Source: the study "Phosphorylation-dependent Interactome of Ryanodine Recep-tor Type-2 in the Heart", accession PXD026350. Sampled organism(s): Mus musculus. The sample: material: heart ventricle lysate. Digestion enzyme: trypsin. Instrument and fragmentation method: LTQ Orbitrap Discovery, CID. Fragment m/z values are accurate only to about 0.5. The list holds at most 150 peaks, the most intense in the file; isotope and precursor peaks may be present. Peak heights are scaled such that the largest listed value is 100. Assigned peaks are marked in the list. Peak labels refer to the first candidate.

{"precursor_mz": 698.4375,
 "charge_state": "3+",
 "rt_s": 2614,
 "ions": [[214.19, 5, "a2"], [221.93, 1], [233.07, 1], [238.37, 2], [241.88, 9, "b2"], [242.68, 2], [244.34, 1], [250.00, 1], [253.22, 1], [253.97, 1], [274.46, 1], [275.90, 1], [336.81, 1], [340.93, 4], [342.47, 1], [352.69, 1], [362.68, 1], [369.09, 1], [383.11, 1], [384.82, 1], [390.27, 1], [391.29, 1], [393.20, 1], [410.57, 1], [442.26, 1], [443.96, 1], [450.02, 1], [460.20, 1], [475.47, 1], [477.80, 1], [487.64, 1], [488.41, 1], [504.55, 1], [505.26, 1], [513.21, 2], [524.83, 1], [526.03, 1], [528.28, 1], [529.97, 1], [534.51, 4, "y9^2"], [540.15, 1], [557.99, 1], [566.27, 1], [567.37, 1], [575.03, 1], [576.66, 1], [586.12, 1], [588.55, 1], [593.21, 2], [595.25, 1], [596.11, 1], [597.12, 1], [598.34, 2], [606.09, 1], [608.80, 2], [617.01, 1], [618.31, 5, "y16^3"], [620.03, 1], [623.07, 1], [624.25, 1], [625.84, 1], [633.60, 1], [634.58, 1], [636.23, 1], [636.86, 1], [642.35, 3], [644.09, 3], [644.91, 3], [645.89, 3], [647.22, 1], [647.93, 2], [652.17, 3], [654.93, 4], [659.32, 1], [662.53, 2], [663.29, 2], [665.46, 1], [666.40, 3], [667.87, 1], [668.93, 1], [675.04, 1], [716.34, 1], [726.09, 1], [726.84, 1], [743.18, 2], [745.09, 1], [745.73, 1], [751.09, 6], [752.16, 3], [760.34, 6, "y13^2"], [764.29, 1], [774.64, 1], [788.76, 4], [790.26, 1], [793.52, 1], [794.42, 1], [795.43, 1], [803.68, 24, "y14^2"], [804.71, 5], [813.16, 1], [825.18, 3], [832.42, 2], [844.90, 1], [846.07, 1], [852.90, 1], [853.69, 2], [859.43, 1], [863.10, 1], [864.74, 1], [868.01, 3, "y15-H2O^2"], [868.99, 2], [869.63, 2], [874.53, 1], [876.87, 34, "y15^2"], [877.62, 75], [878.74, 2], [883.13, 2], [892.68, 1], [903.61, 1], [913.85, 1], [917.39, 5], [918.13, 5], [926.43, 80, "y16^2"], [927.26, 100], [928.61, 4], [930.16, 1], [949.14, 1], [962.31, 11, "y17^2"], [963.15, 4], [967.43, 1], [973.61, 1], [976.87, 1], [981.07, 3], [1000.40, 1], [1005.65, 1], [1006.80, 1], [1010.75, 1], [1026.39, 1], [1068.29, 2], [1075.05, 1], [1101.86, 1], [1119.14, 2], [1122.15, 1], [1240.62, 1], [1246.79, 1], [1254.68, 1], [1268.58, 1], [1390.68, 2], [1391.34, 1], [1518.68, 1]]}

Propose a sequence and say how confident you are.
(+57.02)-LAVFSQPIINKVKPQLLK (highly likely, 85%)

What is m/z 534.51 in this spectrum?
m/z 534.51 represents y9^2, namely the last 9 residues (NKVKPQLLK), charge 2+.

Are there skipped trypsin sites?
1 altogether: after K11.

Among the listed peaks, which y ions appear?
y9, y13, y14, y15, y16 and y17.